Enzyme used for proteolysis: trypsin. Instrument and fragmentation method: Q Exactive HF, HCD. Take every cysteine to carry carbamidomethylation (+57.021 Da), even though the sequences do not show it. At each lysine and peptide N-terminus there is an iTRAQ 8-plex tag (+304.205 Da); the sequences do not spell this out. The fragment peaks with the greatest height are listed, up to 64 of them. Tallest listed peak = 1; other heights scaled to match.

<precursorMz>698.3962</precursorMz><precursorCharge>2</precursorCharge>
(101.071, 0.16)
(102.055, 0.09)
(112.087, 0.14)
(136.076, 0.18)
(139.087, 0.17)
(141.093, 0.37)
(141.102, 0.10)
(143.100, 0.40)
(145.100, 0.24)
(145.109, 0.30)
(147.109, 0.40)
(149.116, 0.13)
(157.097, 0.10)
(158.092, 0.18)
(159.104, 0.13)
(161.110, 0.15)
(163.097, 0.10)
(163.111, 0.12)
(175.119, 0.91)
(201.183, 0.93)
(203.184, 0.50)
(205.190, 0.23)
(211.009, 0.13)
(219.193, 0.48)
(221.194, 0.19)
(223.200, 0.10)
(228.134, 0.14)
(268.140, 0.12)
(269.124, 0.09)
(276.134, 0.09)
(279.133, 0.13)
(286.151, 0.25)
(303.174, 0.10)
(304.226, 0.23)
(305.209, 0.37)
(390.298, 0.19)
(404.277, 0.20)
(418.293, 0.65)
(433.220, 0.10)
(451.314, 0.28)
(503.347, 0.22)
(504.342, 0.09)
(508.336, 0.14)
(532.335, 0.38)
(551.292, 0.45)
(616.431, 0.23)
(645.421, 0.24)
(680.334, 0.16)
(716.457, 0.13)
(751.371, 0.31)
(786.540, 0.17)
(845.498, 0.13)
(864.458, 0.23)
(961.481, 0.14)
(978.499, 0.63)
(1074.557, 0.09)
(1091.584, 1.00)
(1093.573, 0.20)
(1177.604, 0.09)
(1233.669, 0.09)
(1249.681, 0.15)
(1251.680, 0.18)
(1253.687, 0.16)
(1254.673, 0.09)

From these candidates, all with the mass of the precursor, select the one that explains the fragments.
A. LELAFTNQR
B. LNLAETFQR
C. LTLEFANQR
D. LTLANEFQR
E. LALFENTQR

Candidate B.

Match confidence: 0.99
Fragment annotation: 175.119 (y1); 303.174 (y2); 551.292 (y4); 680.334 (y5); 751.371 (y6); 864.458 (y7); 978.499 (y8); 418.293 (b1); 532.335 (b2); 645.421 (b3); 716.457 (b4); 845.498 (b5); 158.092 (y1-NH3); 286.151 (y2-NH3); 433.220 (y3-NH3); 961.481 (y8-NH3); 390.298 (a1); 504.342 (a2); 101.071 (imm(Q)); 102.055 (imm(E)); 112.087 (imm(R-NH3)); 305.209 (cleaved tag)